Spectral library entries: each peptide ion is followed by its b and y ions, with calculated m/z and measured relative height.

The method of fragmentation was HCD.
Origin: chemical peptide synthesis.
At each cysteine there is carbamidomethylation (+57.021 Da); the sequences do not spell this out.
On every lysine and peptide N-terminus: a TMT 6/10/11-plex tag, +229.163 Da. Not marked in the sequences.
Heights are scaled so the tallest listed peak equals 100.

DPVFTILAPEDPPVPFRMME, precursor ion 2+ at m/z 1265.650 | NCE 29
- 345.197 [18] (b1)
- 541.318 [5] (b3)
- 688.387 [6] (b4)
- 789.434 [6] (b5)
- 810.364 [3] (y6)
- 902.518 [9] (b6)
- 1015.603 [13] (b7)
- 1086.640 [23] (b8)
- 1103.538 [100] (y9)
- 1427.762 [35] (b11)
- 1444.660 [6] (y12)
- 1515.697 [3] (y13)
- 1628.781 [2] (y14)

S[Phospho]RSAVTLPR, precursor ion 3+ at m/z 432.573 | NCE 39
- 175.119 [47] (y1)
- 272.172 [44] (y2)
- 277.138 [4] (b2^2+)
- 293.190 [14] (y5^2+)
- 320.654 [3] (b3^2+)
- 356.173 [2] (b4^2+)
- 385.256 [30] (y3)
- 405.707 [5] (b5^2+)
- 486.303 [100] (y4)
- 585.372 [32] (y5)
- 656.409 [19] (y6)
- 743.441 [20] (y7)

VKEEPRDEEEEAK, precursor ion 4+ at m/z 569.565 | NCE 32
- 329.239 [3] (b1)
- 343.752 [3] (b2^2+)
- 376.276 [15] (y1)
- 399.917 [3] (b6^3+)
- 408.273 [10] (b3^2+)
- 438.259 [18] (b7^3+)
- 447.313 [25] (y2)
- 472.794 [100] (b4^2+)
- 481.273 [16] (b8^3+)
- 524.287 [19] (b9^3+)
- 567.302 [22] (b10^3+)
- 576.355 [18] (y3)
- 610.316 [19] (b11^3+)
- 633.995 [7] (b12^3+)
- 649.674 [10] (y12^3+)
- 666.336 [99] (y9^2+)
- 705.398 [14] (y4)
- 730.857 [5] (y10^2+)
- 834.441 [8] (y5)
- 850.449 [5] (b10^2+)
- 914.970 [7] (b11^2+)
- 950.489 [3] (b12^2+)
- 963.483 [8] (y6)
- 1078.510 [4] (y7)

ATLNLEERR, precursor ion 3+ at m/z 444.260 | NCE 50
- 166.114 [19] (y2^2+)
- 175.119 [100] (y1)
- 230.635 [8] (y3^2+)
- 301.207 [93] (b1)
- 331.220 [3] (y2)
- 402.255 [91] (b2)
- 460.263 [2] (y3)
- 515.339 [17] (b3)
- 589.305 [1] (y4)
- 629.382 [11] (b4)